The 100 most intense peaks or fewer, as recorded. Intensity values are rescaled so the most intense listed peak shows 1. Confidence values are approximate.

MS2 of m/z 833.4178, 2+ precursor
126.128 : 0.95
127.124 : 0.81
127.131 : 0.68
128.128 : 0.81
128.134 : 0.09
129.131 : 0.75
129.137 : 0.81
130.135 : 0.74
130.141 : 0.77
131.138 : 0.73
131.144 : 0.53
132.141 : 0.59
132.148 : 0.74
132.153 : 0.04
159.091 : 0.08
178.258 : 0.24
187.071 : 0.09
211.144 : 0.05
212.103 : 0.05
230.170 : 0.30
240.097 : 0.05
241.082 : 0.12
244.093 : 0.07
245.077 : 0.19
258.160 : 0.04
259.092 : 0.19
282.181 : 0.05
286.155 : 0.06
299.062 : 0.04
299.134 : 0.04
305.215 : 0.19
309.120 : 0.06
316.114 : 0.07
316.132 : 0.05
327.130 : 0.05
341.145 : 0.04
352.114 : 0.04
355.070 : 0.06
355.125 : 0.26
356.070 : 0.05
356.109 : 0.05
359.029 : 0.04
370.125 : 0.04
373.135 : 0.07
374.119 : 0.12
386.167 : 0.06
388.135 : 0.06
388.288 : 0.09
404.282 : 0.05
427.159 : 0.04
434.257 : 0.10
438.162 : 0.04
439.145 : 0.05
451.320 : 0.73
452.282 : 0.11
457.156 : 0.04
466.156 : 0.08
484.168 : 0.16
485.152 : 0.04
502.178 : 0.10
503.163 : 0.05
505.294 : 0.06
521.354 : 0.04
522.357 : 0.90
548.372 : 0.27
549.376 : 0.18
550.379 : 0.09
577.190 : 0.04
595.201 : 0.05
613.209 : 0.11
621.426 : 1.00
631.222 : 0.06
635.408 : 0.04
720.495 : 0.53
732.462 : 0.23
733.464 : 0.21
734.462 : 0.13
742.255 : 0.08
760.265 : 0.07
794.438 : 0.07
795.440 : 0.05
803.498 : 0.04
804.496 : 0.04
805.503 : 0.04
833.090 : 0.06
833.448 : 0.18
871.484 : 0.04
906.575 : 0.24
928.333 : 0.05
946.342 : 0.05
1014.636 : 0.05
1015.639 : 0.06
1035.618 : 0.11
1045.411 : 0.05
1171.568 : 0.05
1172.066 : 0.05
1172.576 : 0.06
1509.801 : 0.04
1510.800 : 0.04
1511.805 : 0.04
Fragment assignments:
126.128	reporter ion
127.124	reporter ion
127.131	reporter ion
128.128	reporter ion
128.134	reporter ion
129.131	reporter ion
129.137	reporter ion
130.135	reporter ion
130.141	reporter ion
131.138	reporter ion
131.144	reporter ion
132.141	reporter ion
132.148	reporter ion
132.153	reporter ion
159.091	imm W
187.071	b2
240.097	b3-H2O
241.082	EE-H2O internal
244.093	GAD internal
245.077	DE internal
258.160	WV-CO internal
259.092	EE internal
286.155	WV internal
305.215	intact tag
316.114	ADE internal
316.132	EW internal
355.125	b4-H2O
356.109	DEE-H2O internal
370.125	EEE-H2O internal
373.135	b4
374.119	DEE internal
388.135	EEE internal
451.320	y1
484.168	b5-H2O
502.178	b5
503.163	DEEE internal
522.357	y2
613.209	b6-H2O
621.426	y3
631.222	b6
720.495	y4
742.255	b7-H2O
760.265	b7
906.575	y5
928.333	b8-H2O
946.342	b8
1035.618	y6
1045.411	b9
Suggested sequence: EGADEEEWVVAK[TMTpro]
Confidence: high, 99%
Other contenders: n/a
Mods: a TMTpro tag on K12
Chemical formula: C67[13C]7H113N15[15N]2O26
Theoretical neutral mass: 1664.8218 Da
Precursor error: -0.5 ppm
Intensity explained: 79%
Bond coverage: 9 of 11
Taxon: Mus musculus
Order taken from the database: E1-G2, A3-D4

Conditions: Organism: Mus musculus. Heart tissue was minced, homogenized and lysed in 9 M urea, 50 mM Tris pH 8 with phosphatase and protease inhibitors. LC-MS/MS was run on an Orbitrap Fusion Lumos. Sample details: material: heart. Protein cleavage by trypsin. Precursors were fragmented using HCD; instrument: Orbitrap Fusion Lumos.